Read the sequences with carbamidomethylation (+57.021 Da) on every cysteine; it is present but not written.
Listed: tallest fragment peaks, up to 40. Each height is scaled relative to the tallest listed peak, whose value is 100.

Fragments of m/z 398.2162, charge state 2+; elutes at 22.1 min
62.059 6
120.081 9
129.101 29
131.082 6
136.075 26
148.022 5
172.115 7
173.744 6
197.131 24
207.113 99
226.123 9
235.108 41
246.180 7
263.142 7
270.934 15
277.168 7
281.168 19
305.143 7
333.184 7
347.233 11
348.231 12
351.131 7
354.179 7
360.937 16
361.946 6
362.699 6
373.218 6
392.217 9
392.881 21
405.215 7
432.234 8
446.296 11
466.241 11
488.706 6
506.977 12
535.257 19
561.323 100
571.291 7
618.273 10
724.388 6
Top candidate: AYDVTVK
Certainty: probable, 95%
Mods: none
Formula: C36H58N8O12
Intensity explained: 57%
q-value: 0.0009
Protein: MD-2-related lipid-recognition domain-containing protein (L484_016908, W9S3M5)
Protein positions: 33-39
Stretches of unproven order: V6-K7
What each peak is:
* 561.323 = y5
* 207.113 = a2
* 235.108 = b2
* 129.101 = y1-H2O
* 136.075 = immonium Y
* 281.168 = y5++
* 347.233 = y3
* 446.296 = y4
* 246.180 = y2
* 354.179 = y6-NH3++
* 724.388 = y6
* 362.699 = y6++

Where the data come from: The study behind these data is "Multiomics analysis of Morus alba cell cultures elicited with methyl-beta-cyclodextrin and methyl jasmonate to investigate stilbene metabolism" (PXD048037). Sample source (organism): Morus alba. The sample: material: suspension culture cells; extract: total protein, phenol extraction, tryptic digest; time: 72 h. Digestion enzyme: trypsin. Instrument = 6550 iFunnel Q-TOF LC/MS; fragmentation = CID.